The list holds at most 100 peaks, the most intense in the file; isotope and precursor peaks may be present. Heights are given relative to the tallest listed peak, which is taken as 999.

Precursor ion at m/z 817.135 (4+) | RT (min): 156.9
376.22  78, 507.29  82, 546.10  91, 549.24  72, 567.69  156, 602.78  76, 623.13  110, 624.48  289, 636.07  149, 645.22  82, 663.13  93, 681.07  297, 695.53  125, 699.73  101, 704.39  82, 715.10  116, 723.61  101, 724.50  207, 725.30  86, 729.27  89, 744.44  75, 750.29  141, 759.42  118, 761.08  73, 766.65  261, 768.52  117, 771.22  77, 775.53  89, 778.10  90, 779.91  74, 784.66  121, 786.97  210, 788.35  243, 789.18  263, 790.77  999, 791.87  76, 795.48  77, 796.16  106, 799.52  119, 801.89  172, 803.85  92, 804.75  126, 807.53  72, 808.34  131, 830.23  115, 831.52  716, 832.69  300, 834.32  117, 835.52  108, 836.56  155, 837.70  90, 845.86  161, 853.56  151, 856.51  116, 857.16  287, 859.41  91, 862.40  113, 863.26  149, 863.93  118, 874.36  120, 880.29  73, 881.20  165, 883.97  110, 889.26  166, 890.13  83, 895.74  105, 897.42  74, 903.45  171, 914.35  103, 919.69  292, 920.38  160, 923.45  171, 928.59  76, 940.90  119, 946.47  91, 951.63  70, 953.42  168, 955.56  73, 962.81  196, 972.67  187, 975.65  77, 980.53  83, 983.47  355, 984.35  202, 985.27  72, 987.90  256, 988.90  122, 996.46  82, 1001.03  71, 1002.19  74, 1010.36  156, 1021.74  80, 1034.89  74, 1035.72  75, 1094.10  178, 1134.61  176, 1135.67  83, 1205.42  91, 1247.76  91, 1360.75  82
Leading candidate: [TMT6plex]-LLASEIYDILQSSNM[Oxidation]ADGDSFNEMNSR
Confidence: probable
Modified residues: a TMT 6/10/11-plex tag on the N-terminus and oxidation on M15
Formula: C134[13C]4H218N35[15N]O51S2
Cleavages seen: 11 of 26
Protein: Armadillo repeat-containing protein 1 (ARMC1, Q9NVT9)
Location: 101-127
Taxon: Homo sapiens
Order not shown by the fragments: L1-I6, Y7-D8, Q11-S12, N14-M15, A16-S20, N22-E23, N25-R27
Annotation: 376.22 = y3 | 507.29 = y4 | 750.29 = y6 | 897.42 = y7 | 845.86 = y15^2 | 1205.42 = y21^2 | 856.51 = b6 | 1134.61 = b8 | 1247.76 = b9 | 1360.75 = b10 | 831.52 = b13^2 | 962.81 = b15^2 | 1001.03 = y18-18^2 | 889.26 = b14^2 or y16^2 | 953.42 = y17^2 or b15-18^2 | 1135.67 = b8 isotope

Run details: The sample was sourced from Homo sapiens. Sample conditions: fraction: 17. Proteolysis was carried out with trypsin. Note that the data were acquired on Orbitrap Fusion Lumos with CID fragmentation. Expect fragment mass errors of up to 0.5 m/z.